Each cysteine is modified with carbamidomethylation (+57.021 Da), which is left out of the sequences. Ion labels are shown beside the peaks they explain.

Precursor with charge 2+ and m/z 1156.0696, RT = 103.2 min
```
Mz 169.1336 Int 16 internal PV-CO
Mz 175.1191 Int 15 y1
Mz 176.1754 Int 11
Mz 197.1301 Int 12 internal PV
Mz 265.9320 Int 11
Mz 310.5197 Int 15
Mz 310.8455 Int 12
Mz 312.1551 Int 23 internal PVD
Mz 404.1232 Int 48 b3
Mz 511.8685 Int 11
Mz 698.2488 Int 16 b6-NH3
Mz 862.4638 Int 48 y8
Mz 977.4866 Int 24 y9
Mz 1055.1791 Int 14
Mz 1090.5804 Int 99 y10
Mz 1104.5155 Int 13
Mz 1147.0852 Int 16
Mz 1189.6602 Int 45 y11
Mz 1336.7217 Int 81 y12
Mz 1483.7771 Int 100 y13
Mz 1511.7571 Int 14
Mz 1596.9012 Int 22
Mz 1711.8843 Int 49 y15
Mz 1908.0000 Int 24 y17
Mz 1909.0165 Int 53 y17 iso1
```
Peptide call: QDCPVDLFFVLDTSESVALR
Confidence in the match: 90%
PTMs: only the fixed ones
Monoisotopic mass: 2310.1202 Da
Precursor mass error: +1.9 ppm
Protein: Collagen alpha-1(VI) chain (COL6A1, P12109)
Protein positions: 32-51
Protein's organism: Homo sapiens
Observed mass: 2310.125 Da
Residues whose order the peaks leave open: Q1-C3, P4-V5, D6-L7, T13-L19

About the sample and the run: Sample organism: Homo sapiens. Sample details: material: lung tissue; clinical group: adjacent non-malignant lung tissue; method: nanoLC-MS/MS, Q Exactive Plus, data-dependent, label-free. Fragmentation = HCD.